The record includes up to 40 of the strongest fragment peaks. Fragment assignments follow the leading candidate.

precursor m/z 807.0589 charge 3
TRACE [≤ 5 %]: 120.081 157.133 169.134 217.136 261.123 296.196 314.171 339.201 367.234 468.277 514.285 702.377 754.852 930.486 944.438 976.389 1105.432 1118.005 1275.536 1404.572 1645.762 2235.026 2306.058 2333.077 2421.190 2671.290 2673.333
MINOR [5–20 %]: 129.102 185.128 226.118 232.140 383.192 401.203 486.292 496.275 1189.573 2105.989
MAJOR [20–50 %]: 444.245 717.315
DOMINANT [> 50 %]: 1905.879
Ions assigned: a2 157.133, b2 185.128, y2 232.140, internal-PY 261.123, b3 314.171, b4-18 383.192, b4 401.203, a5 486.292, b5-18 496.275, b5 514.285, y7 717.315, y18-18^2 944.438, y10 976.389, y11 1105.432, y21^2 1118.005, y13 1275.536, y14 1404.572, y16 1645.762, y18 1905.879, y20 2105.989, y21 2235.026, y22 2306.058
Top hit: IAESIPYLKEGIESGDPGTDDGR, probability 99%
Chemical formula: C103H163N27O40
Calculated mass: 2418.1551 Da
Matched intensity: 72%
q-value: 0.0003
Species: Homo sapiens
Neutral mass: 2418.155 Da

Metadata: Taxonomy: Homo sapiens. Experimental condition: strain: HCT116; material: cells; treatment: DSP crosslinking; extract: immunoprecipitation, on-bead tryptic digest. The sample was digested using trypsin. The measurements were made on Q Exactive Plus. Fragments with a clear isotope pattern were recalculated as singly charged ions.